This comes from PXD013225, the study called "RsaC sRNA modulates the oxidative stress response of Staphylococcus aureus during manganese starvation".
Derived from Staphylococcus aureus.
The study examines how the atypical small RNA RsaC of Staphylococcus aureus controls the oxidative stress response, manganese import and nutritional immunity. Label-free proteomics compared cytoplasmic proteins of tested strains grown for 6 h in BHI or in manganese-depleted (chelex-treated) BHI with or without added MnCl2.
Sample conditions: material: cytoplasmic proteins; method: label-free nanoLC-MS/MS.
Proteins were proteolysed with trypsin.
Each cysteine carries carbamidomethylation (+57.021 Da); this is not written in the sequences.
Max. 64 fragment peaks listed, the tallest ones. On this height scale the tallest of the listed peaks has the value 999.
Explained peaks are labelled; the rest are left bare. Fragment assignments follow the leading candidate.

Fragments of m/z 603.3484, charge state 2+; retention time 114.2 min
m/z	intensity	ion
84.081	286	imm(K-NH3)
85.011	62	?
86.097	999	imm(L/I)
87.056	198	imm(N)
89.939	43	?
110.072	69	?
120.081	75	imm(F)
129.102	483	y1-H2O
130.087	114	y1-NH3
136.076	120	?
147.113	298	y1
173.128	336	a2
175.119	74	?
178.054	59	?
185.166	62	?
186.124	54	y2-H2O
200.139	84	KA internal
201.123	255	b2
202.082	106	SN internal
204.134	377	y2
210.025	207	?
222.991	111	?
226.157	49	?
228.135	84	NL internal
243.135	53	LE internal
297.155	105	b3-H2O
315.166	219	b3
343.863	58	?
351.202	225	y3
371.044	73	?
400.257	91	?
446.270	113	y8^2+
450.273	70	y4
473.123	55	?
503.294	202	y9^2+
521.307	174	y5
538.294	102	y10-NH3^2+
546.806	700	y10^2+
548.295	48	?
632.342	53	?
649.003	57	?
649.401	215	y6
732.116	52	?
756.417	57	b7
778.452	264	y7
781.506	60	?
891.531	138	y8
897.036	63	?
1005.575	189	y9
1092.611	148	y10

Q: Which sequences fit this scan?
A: ISNLEKAVFGK
Probability correct: 99%

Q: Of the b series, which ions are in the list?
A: b2, b3 and b7.

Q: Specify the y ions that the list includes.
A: y1, y2, y3, y4, y5, y6, y7, y8, y9 and y10.

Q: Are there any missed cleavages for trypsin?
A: 1 (after K6).

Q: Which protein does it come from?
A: Cell cycle protein GpsB (gpsB, Q99U42), residues 104 to 114.